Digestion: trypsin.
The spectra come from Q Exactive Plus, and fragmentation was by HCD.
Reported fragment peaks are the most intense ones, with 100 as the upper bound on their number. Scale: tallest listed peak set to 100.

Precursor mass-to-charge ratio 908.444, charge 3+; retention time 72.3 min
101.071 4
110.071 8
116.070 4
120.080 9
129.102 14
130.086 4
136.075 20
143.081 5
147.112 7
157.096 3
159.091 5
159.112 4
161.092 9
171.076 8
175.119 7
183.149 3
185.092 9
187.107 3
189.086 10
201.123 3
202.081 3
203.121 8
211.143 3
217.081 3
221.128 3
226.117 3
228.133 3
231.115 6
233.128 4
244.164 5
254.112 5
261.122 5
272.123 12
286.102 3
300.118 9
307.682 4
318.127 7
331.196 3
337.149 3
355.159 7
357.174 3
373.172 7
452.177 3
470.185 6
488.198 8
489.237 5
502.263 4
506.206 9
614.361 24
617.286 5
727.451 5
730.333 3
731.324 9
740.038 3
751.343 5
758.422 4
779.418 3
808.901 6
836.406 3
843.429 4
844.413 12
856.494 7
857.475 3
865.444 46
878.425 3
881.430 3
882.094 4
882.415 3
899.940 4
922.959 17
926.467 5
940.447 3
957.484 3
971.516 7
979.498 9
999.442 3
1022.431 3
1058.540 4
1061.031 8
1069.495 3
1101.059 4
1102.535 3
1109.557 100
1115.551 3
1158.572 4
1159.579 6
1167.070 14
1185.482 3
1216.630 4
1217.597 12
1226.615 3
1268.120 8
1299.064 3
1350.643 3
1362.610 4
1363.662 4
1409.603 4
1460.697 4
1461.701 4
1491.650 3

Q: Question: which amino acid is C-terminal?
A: Arginine, R.

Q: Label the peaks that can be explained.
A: y1 +R 175.119 | y6 614.361 | y6++ 307.682 | y7 +I 727.451 | y8 +E 856.494 | y9 +D 971.516 | y12 +YND 1363.662 | y13 +P 1460.697 | y14++ +R 808.901 | y15++ +I 865.444 | y16++ +D 922.959 | y17++ +I 979.498 | y18++ +Y 1061.031 | y19++ +P 1109.557 | y20++ +D 1167.070 | y21++ +T 1217.597 | y22++ +T 1268.120 | b2 +TS 189.086 | b5 +TTD 506.206 | y19-NH3++ 1101.059 | y20-NH3++ 1158.572 | b2-H2O 171.076 | b3-H2O 272.123 | b4-H2O 373.172 | b5-H2O 488.198 | a2 161.092 | int AA 143.081 | int IP-CO 183.149 | int LS 201.123 | int IP 211.143 | int TD 217.081 | int PY-CO 233.128 | int PY 261.122 | int TTD-H2O 300.118 | int TTD 318.127 | int PYIDIR 758.422 | immonium Y 136.075 | y13 13C 1461.701

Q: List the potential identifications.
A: TSTTDPYIDIRPYNDDEIPAALSR
Conf.: 0.99

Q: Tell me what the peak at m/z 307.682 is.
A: m/z 307.682 is due to y6++, that is, the last 6 residues (PAALSR), charge 2+.

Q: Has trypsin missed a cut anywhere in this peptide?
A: None present.

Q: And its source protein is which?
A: Phospholipid/glycerol acyltransferase domain-containing protein (VC_A0921, Q9KL28), residues 6 to 29.

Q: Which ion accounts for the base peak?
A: The peak at m/z 1109.557 is y19++: the last 19 residues (PYIDIRPYNDDEIPAALSR), charge 2+.